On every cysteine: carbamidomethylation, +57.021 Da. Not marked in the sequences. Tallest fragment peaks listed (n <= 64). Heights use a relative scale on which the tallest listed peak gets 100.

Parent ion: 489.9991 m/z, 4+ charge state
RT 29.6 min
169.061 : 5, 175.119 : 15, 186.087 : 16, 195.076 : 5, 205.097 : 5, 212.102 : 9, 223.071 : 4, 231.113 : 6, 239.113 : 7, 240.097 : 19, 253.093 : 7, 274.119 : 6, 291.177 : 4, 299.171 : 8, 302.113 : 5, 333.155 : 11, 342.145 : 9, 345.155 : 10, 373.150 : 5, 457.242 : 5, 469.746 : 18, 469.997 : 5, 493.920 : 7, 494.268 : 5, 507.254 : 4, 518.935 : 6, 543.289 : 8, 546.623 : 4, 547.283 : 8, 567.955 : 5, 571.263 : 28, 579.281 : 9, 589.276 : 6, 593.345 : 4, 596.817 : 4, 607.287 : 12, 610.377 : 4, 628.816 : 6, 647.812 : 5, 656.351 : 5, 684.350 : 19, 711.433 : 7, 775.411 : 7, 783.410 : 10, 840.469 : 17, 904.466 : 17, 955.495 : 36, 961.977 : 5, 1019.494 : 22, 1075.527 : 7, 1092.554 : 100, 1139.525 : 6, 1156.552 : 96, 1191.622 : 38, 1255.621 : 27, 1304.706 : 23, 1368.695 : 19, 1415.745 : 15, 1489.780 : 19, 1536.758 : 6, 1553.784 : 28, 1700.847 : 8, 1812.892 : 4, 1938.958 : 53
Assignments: 175.119 -> y1; 904.466 -> y7; 1019.494 -> y8; 1156.552 -> y9; 1255.621 -> y10; 1368.695 -> y11; 1553.784 -> y13; 1700.847 -> y14; 589.276 -> b5; 469.746 -> b8++; 610.377 -> y5-CH4SO; 840.469 -> y7-CH4SO; 955.495 -> y8-CH4SO; 1092.554 -> y9-CH4SO; 1139.525 -> y9-NH3; 1191.622 -> y10-CH4SO; 1304.706 -> y11-CH4SO; 1489.780 -> y13-CH4SO; 1536.758 -> y13-NH3; 239.113 -> b2-H2O; 240.097 -> b2-NH3; 571.263 -> b5-H2O; 684.350 -> b6-H2O; 783.410 -> b7-H2O; 299.171 -> internal-GQL; 333.155 -> internal-QFG
Top candidate: QQFGQLVHDETPM[Oxidation]VRR - 0.99
Modifications: oxidation on M13
Precursor mass error: +1.9 ppm
Backbone bonds with an ion: 8 of 15
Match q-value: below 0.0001
Organism: Sordaria macrospora
Observed mass: 1955.967 Da
Order not shown by the fragments: G4-Q5, E10-R15

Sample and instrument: Source organism: Sordaria macrospora. Sample conditions: strain: R19027 (wild type); genotype: wild type; genome: PRJNA391581; material: mycelium; time: 7 days; medium: BMM liquid medium; method: trypsin digestion, pH 8. Protein cleavage by trypsin.